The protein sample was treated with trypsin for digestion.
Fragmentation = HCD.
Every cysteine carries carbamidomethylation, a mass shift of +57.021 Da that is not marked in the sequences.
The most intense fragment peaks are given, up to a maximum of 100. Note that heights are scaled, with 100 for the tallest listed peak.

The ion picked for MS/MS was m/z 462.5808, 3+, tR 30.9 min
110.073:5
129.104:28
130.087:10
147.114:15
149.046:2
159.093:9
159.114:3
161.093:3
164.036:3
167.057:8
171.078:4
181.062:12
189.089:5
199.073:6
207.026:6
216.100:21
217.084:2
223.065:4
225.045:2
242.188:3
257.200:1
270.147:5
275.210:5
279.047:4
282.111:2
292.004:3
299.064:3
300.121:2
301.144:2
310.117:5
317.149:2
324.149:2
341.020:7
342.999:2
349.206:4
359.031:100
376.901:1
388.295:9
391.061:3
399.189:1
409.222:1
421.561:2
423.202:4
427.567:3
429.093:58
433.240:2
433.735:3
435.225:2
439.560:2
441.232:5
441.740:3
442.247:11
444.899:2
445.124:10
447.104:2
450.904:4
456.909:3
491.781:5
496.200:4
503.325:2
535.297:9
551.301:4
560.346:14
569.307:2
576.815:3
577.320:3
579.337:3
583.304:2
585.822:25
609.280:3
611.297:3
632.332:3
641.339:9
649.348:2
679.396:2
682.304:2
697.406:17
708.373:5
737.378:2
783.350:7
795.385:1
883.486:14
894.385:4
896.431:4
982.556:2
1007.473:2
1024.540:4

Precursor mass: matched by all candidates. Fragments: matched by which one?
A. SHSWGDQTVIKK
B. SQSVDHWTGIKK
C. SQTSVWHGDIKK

C fits best. Matched b and y ions: 3 for A, 5 for B and 15 for C.

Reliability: 99%
Identified fragments: 110.073 (imm. H), 129.104 (y1-H2O), 130.087 (y1-NH3), 147.114 (y1), 159.093 (imm. W), 199.073 (b2-NH3), 216.100 (b2), 257.200 (y2-H2O), 275.210 (y2), 300.121 (b3-NH3), 310.117 (int. HGD), 317.149 (b3), 349.206 (y6++), 388.295 (y3), 423.202 (int. HGDI), 433.240 (y7-H2O++), 433.735 (y7-NH3++), 442.247 (y7++), 456.909 (precursor-NH3+++), 491.781 (y8++), 496.200 (int. WHGD), 503.325 (y4), 535.297 (y9++), 560.346 (y5), 576.815 (y10-H2O++), 577.320 (y10-H2O++ 13C), 585.822 (y10++), 641.339 (y11-NH3++), 679.396 (y6-H2O), 697.406 (y6), 883.486 (y7), 982.556 (y8)